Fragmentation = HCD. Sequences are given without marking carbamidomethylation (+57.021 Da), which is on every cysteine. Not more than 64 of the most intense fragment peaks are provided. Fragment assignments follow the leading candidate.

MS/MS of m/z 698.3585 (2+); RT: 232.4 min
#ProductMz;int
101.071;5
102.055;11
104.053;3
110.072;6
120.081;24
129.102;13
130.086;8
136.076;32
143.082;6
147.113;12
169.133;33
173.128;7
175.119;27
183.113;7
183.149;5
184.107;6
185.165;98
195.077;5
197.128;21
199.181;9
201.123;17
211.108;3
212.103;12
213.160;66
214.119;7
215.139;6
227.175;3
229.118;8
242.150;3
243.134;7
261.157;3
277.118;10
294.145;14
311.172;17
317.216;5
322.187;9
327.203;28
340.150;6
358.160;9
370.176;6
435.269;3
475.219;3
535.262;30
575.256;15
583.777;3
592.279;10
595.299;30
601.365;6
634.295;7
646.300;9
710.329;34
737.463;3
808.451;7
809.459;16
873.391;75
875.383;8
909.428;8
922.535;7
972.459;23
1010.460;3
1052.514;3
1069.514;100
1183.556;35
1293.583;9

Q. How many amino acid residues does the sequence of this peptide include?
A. Number of residues: 11.

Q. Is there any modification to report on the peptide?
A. None.

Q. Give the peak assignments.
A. y1 = 175.119, y2 = 322.187, y3 = 435.269, y4 = 595.299, y5 = 710.329, y6 = 873.391, y7 = 972.459, y8 = 1069.514, y8^2 = 535.262, y9 = 1183.556, y9^2 = 592.279, b2 = 213.160, b3 = 327.203, a2 = 185.165, internal PV-CO = 169.133, internal NP-CO = 184.107, internal PV = 197.128, internal NP = 212.103, internal VN = 214.119, internal VNP = 311.172, internal PVYD = 475.219, Imm-F = 120.081, Imm-Y = 136.076

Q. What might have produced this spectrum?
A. LVNPVYDCLFR (99%)

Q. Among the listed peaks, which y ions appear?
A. y1, y2, y3, y4, y5, y6, y7, y8 and y9.

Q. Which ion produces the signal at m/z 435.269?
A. m/z 435.269 is assigned as y3, that is, the last 3 residues (LFR), charge 1+.

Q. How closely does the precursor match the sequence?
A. Referenced to the computed m/z of 698.3581, the error is +0.6 ppm.

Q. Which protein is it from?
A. MIF4G domain-containing protein (MIF4GD, A9UHW6), residues 125 to 135.